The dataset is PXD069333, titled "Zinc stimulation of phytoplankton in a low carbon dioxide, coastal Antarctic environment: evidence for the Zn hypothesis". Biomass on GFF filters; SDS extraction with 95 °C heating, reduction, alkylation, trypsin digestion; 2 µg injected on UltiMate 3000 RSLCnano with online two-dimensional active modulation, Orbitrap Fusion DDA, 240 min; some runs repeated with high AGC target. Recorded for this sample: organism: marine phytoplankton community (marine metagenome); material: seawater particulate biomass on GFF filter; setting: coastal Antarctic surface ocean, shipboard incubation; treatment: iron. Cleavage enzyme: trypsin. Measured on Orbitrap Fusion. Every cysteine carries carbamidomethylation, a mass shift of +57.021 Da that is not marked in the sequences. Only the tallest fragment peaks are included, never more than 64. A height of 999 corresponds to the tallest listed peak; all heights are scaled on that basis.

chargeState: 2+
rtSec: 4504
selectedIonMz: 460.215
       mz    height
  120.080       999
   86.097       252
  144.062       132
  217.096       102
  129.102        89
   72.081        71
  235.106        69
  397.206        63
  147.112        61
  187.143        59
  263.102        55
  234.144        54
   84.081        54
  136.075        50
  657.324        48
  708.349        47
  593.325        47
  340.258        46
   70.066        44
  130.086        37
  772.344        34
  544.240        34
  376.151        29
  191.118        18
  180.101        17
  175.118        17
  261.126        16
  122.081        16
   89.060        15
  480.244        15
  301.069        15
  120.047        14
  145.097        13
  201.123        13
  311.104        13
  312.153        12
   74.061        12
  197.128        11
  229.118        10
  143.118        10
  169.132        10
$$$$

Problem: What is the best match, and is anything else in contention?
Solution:
- FDLM[Oxidation]YSK - near certain

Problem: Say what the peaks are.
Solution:
  120.08 imm(F)
  86.10 imm(L/I)
  129.10 y(1)-H2O
  235.11 a(2)
  397.21 y(3)
  147.11 y(1)
  263.10 b(2)
  234.14 y(2)
  84.08 imm(K-NH3)
  136.08 imm(Y)
  657.32 y(5)
  708.35 y(6)-CH4SO
  593.33 y(5)-CH4SO
  130.09 y(1)-NH3
  772.34 y(6)
  544.24 y(4)
  376.15 int. DLM[Oxidation]
  261.13 int. LM[Oxidation]
  480.24 y(4)-CH4SO
  201.12 int. DL-CO
  311.10 int. M[Oxidation]Y
  229.12 int. DL